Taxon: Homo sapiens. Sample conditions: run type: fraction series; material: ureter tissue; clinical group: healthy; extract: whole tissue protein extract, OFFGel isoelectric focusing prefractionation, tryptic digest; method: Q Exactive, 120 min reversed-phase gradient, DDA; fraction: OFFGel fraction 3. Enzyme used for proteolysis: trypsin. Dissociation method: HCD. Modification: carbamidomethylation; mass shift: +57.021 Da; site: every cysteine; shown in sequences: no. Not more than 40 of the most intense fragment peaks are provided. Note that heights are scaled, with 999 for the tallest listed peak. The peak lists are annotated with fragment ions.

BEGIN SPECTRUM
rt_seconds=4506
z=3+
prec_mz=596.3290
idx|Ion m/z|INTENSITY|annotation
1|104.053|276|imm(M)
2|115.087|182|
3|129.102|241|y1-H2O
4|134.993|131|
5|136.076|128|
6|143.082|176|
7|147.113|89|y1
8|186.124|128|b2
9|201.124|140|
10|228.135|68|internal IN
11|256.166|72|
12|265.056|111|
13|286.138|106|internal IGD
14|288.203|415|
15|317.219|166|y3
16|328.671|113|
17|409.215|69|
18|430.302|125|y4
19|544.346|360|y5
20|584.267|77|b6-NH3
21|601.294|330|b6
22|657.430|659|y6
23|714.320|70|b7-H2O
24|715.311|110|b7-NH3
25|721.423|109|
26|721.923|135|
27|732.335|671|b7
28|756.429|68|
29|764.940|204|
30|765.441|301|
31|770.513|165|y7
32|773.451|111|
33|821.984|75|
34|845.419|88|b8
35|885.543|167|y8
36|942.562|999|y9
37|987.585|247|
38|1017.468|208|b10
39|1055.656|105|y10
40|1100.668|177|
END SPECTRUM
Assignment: GKSAEQMIGDIINLGLK (0.99)
Modifications: none
Chemical formula: C77H135N21O25S
Calculated mass: 1785.9659 Da
Error: -0.4 ppm
Matched intensity: 64%
Measured neutral mass: 1785.965 Da
Residues whose order the peaks leave open: G1-K2, S3-Q6, G15-L16
Looks chimeric with: AALSGANVLTLIEKDIR, charge 3, m/z 595.35; its peaks: b2 143.082, b3 256.166, y2 288.203, y6 773.451, y8 987.585, y9 1100.668